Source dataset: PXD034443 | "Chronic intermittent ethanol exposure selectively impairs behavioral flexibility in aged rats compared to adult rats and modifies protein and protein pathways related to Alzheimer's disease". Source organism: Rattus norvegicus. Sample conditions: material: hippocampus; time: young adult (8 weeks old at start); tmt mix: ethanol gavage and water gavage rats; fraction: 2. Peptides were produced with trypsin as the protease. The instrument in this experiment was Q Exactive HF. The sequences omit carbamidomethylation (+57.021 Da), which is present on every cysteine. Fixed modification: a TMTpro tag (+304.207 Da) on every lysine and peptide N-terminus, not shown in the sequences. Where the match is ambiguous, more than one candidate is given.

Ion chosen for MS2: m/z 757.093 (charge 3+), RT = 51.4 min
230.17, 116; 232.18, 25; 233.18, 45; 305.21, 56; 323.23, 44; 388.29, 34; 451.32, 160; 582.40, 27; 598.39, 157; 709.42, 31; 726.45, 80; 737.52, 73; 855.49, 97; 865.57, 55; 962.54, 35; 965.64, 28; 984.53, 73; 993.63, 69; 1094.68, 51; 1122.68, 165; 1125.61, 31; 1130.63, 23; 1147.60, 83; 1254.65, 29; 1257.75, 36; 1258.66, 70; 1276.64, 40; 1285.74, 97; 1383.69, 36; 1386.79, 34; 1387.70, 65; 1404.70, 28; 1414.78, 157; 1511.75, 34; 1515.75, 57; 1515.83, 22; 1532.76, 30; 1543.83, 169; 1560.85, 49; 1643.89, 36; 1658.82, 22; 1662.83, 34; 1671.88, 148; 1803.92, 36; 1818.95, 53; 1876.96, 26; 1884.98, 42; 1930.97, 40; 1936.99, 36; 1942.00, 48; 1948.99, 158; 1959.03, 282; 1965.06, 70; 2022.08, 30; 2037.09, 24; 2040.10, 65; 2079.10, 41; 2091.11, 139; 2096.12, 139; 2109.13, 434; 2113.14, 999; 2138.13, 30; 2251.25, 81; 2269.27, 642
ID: KQQEYEEQFK, 99%
Modified residues: only the fixed ones; Molecular formula: C84[13C]21H164N18[15N]6O30
Peak annotations: 305.21 -> tag ion, 451.32 -> y1, 598.39 -> y2, 709.42 -> y3-NH3, 726.45 -> y3, 737.52 -> b1, 855.49 -> y4, 865.57 -> b2, 965.64 -> a3, 984.53 -> y5, 993.63 -> b3, 1094.68 -> a4, 1122.68 -> b4, 1147.60 -> y6, 1257.75 -> a5, 1276.64 -> y7, 1285.74 -> b5, 1386.79 -> a6, 1404.70 -> y8, 1414.78 -> b6, 1515.83 -> a7, 1532.76 -> y9, 1543.83 -> b7, 1643.89 -> a8, 1671.88 -> b8, 1818.95 -> b9, 2269.27 -> p